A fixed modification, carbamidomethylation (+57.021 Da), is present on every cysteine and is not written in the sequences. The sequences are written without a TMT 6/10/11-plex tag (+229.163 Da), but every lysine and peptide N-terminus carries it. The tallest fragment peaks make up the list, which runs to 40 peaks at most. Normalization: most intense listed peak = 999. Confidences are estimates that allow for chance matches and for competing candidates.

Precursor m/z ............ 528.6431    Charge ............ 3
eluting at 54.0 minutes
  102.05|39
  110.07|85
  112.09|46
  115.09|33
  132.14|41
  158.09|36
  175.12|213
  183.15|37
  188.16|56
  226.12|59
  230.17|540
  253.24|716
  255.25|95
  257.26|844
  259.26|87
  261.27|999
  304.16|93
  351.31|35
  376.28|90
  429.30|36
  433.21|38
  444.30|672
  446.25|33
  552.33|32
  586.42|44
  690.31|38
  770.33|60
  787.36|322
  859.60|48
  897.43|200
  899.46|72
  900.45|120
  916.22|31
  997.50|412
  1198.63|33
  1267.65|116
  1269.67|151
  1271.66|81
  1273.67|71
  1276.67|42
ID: KPIPQEEER
Match probability: 0.99
Bonds covered: 7 of 8; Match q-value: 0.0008; Measured neutral mass: 1582.907 Da
Peak identities:
175.12 y1 +R
304.16 y2 +E
433.21 y3 +E
690.31 y5 +QE
787.36 y6 +P
900.45 y7 +I
997.50 y8 +P
158.09 y1-17
770.33 y6-17
102.05 imm(E)
112.09 imm(R-17)
230.17 intact tag

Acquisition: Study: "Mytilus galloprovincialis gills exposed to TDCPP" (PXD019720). This one is from Mytilus galloprovincialis. Experimental condition: run type: fraction series; material: gills; mixed conditions: control, solvent control (acetone) and TDCPP 10 µg/L at 7 and 28 days; extract: high pH reversed-phase peptide fraction; fraction: fraction 4. Digestion protease: trypsin. The spectra were recorded on LTQ Orbitrap Elite.